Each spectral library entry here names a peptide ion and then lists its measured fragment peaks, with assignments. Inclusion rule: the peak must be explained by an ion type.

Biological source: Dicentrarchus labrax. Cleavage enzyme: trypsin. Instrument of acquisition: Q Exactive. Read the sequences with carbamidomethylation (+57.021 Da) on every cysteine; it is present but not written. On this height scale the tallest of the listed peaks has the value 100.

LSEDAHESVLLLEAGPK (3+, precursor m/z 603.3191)
129.102 17 y1-H2O
147.113 11 y1
155.081 7 internal-GP
173.128 46 a2
183.113 7 b2-H2O
199.180 18 internal-LL-CO
201.123 26 b2
209.103 11 internal-AH
226.155 13 y2-H2O
227.175 11 internal-LL
243.133 6 internal-LE
244.165 40 y2
267.108 13 internal-HE
301.187 46 y3
332.108 12 internal-SED
338.145 7 internal-AHE
372.223 70 y4
425.177 8 internal-AHES
453.173 15 internal-EDAH
483.255 9 y5-H2O
501.266 48 y5
614.350 100 y6
646.863 21 y12++
653.289 7 b6
682.382 6 y13++
727.433 83 y7
739.896 9 y14++
782.330 11 b7
795.413 7 y15-H2O++
795.913 9 y15-H2O++ 13C
804.416 14 y15++
840.517 53 y8
847.931 43 y16++
851.351 17 b8-H2O
869.362 22 b8
939.585 18 y9
940.441 6 a9
950.420 32 b9-H2O
968.430 46 b9
1026.618 56 y10
1063.502 6 b10-H2O
1081.515 31 b10
1155.661 48 y11
1194.601 8 b11
1292.718 9 y12
Confidence: 99%